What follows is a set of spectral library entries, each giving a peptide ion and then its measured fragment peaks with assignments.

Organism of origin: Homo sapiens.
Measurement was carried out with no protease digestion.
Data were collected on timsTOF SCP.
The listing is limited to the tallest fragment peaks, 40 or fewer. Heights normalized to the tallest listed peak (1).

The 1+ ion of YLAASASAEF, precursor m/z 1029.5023
picco 277.15: 0.29 (b2)
picco 301.15: 0.24 (int(AASA))
picco 316.16: 0.23
picco 347.18: 0.27
picco 348.19: 0.76 (b3)
picco 359.16: 0.26 (int(ASAE))
picco 377.17: 0.21
picco 388.17: 0.21
picco 398.26: 0.21
picco 417.21: 0.98
picco 419.22: 0.33 (b4)
picco 440.20: 0.36
picco 445.25: 0.30
picco 446.19: 0.28
picco 456.22: 0.24
picco 482.21: 0.34
picco 488.25: 0.32 (b5-H2O)
picco 499.22: 0.42
picco 506.26: 1.00 (b5)
picco 530.27: 0.22
picco 533.24: 0.38
picco 545.30: 0.20
picco 549.30: 0.53 (a6)
picco 557.27: 0.33
picco 559.29: 0.20 (b6-H2O)
picco 577.30: 0.95 (b6)
picco 612.29: 0.25
picco 628.31: 0.34
picco 646.32: 0.58 (b7-H2O)
picco 664.33: 0.42 (b7)
picco 689.33: 0.55
picco 701.34: 0.20
picco 717.36: 0.67 (b8-H2O)
picco 733.32: 0.29
picco 753.35: 0.19 (y8)
picco 793.39: 0.20
picco 846.41: 0.23 (b9-H2O)
picco 865.41: 0.48
picco 1011.53: 0.22
picco 1032.49: 0.21
Confidence in the match: very high, 99%

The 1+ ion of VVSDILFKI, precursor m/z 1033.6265
picco 227.18: 0.28
picco 260.20: 0.47 (y2)
picco 276.18: 0.24
picco 288.16: 0.25
picco 316.15: 0.30 (int(SDI))
picco 323.18: 0.27
picco 342.09: 0.21
picco 378.15: 0.18
picco 401.21: 0.47 (b4)
picco 407.27: 0.23 (y3)
picco 415.22: 0.46 (int(VSDI))
picco 417.22: 0.24
picco 429.24: 0.57 (int(SDIL))
picco 486.30: 0.55 (a5)
picco 501.18: 0.26
picco 501.33: 0.23
picco 514.29: 1.00 (b5)
picco 520.35: 0.64 (y4)
picco 528.30: 0.86
picco 576.30: 0.40
picco 588.34: 0.27
picco 599.38: 0.47 (a6)
picco 604.36: 0.21
picco 609.38: 0.26 (b6-H2O)
picco 614.39: 0.20
picco 615.14: 0.18
picco 627.37: 0.70 (b6)
picco 647.37: 0.32
picco 662.37: 0.18
picco 675.36: 0.68
picco 710.44: 0.26
picco 729.43: 0.19
picco 749.46: 0.17
picco 835.51: 0.18 (y7)
picco 902.53: 0.16 (b8)
picco 914.23: 0.19
picco 920.55: 0.21
picco 934.58: 0.16 (y8)
picco 997.44: 0.18
picco 1015.62: 0.20 (parent-H2O)
Confidence in the match: very high, 99%

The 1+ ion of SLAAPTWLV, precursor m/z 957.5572
picco 300.17: 0.10 (int(WL))
picco 341.22: 0.09
picco 343.19: 0.12
picco 357.19: 0.11
picco 367.18: 0.28 (int(PTW-H2O))
picco 368.17: 0.08
picco 385.19: 0.43 (int(PTW))
picco 411.22: 0.14
picco 417.25: 0.18 (y3)
picco 428.23: 0.13
picco 440.25: 0.09 (b5)
picco 456.24: 0.33
picco 470.28: 0.34
picco 482.25: 0.16
picco 484.26: 0.14
picco 498.27: 0.35 (int(PTWL))
picco 523.29: 0.27 (b6-H2O)
picco 526.29: 0.12
picco 528.28: 0.14
picco 541.30: 0.22 (b6)
picco 567.30: 0.14
picco 569.31: 0.30
picco 585.30: 0.13
picco 597.33: 0.18 (y5-H2O)
picco 613.34: 0.12
picco 615.35: 1.00 (y5)
picco 627.34: 0.09
picco 638.32: 0.09
picco 640.34: 0.17
picco 668.40: 0.11
picco 670.41: 0.11
picco 681.38: 0.09
picco 686.39: 0.24 (y6)
picco 699.38: 0.11 (a7)
picco 709.37: 0.44 (b7-H2O)
picco 727.37: 0.20 (b7)
picco 739.44: 0.12
picco 769.43: 0.17
picco 822.45: 0.12 (b8-H2O)
picco 840.47: 0.27 (b8)
Confidence in the match: very high, 99%

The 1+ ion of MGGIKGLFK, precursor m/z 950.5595
picco 331.18: 0.13 (a4)
picco 338.22: 0.05
picco 356.23: 0.08 (int(GGIK))
picco 359.18: 0.12 (b4)
picco 428.26: 0.04
picco 430.26: 0.05
picco 446.27: 0.12 (y4-H2O)
picco 464.29: 0.45 (y4)
picco 469.49: 0.05
picco 487.27: 0.07 (b5)
picco 496.31: 0.05
picco 506.27: 0.04
picco 516.30: 0.07 (a6)
picco 524.25: 0.05
picco 526.28: 0.14 (b6-H2O)
picco 527.28: 0.05 (b6-H2O iso1)
picco 544.29: 0.58 (b6)
picco 554.33: 0.04
picco 559.36: 0.12
picco 574.38: 0.07
picco 592.38: 0.53 (y5)
picco 607.36: 0.05
picco 616.38: 0.05
picco 629.38: 0.42 (a7)
picco 657.38: 1.00 (b7)
picco 673.42: 0.09
picco 705.46: 0.09 (y6)
picco 762.49: 0.23 (y7)
picco 776.46: 0.06 (a8)
picco 804.45: 0.39 (b8)
picco 819.52: 0.05 (y8)
picco 822.46: 0.10
picco 829.34: 0.04
picco 832.44: 0.05
picco 851.51: 0.06
picco 921.52: 0.05
picco 922.59: 0.04
picco 932.55: 0.18
picco 934.55: 0.08
picco 952.57: 0.05
Confidence in the match: very high, 99%

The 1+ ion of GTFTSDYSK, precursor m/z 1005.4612
picco 287.11: 0.23
picco 306.15: 0.25 (b3)
picco 397.21: 1.00 (y3)
picco 449.22: 0.52
picco 451.19: 0.25 (int(FTSD))
picco 458.21: 0.21
picco 462.20: 0.15
picco 467.19: 0.23
picco 472.18: 0.40
picco 512.24: 0.56 (y4)
picco 519.23: 0.18
picco 527.22: 0.63
picco 555.22: 0.34
picco 571.26: 0.28
picco 573.24: 0.45
picco 586.25: 0.15
picco 591.25: 0.65 (b6-H2O)
picco 592.24: 0.29 (b6-H2O iso1)
picco 594.24: 0.27
picco 599.26: 0.65 (y5)
picco 609.25: 0.96 (b6)
picco 621.26: 0.19
picco 626.24: 0.24
picco 651.26: 0.28
picco 665.26: 0.22
picco 700.32: 1.00 (y6)
picco 726.30: 0.19
picco 727.30: 0.38
picco 736.31: 0.36
picco 754.31: 0.69 (b7-H2O)
picco 772.31: 0.27 (b7)
picco 830.37: 0.16 (y7-NH3)
picco 841.34: 0.34 (b8-H2O)
picco 847.39: 0.30 (y7)
picco 859.35: 0.45 (b8)
picco 927.42: 0.17
picco 952.45: 0.17
picco 987.44: 0.26 (parent-H2O)
picco 988.47: 0.80
picco 1043.57: 0.56
Confidence in the match: very high, 99%